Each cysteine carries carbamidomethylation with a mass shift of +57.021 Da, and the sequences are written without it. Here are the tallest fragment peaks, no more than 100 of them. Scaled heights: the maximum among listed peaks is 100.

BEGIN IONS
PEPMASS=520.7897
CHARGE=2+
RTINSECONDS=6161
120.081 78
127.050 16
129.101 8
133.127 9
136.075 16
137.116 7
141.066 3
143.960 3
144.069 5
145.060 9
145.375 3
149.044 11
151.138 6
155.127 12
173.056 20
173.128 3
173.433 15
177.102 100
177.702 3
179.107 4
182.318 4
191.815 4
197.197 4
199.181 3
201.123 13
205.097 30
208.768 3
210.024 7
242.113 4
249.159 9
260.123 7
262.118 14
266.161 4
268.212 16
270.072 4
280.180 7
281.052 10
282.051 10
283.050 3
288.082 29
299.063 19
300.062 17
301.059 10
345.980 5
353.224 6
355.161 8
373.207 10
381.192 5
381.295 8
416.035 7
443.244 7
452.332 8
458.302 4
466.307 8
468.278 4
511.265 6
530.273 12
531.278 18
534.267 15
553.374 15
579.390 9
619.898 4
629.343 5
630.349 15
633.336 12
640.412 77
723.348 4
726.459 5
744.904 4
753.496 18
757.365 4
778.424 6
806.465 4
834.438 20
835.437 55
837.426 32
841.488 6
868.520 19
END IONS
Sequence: GDDLSTAILK(+8.01)
Confidence: 99%
Mods: a heavy SILAC label on K10; Precursor error: +0.7 ppm; Share of listed intensity explained: 26%; Cleavages seen: 8 of 9; Source protein: Transitional endoplasmic reticulum ATPase (VCP, P55072); Protein positions: 9-18; Protein's organism: Homo sapiens; Residues whose order the peaks leave open: G1-D2
Ions assigned:
  155.127 y(1) +K(+8.01)
  268.212 y(2) +L
  381.295 y(3) +I
  452.332 y(4) +A
  553.374 y(5) +T
  640.412 y(6) +S
  753.496 y(7) +L
  868.520 y(8) +D
  173.056 b(2) +GD
  288.082 b(3) +D
  137.116 y(1)-H2O
  270.072 b(3)-H2O
  145.060 a(2)
  242.113 internal STA-H2O
  260.123 internal STA
  373.207 internal LSTA

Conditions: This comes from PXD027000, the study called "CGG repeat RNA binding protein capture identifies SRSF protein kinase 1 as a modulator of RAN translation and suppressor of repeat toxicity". Taxon: Homo sapiens. Sample conditions: strain: HEK293T; material: cells; extract: FLAG pull-down of PP7-tagged RNA. The enzyme used for digestion was trypsin. Fragment spectra were generated by HCD and measured on Orbitrap Fusion.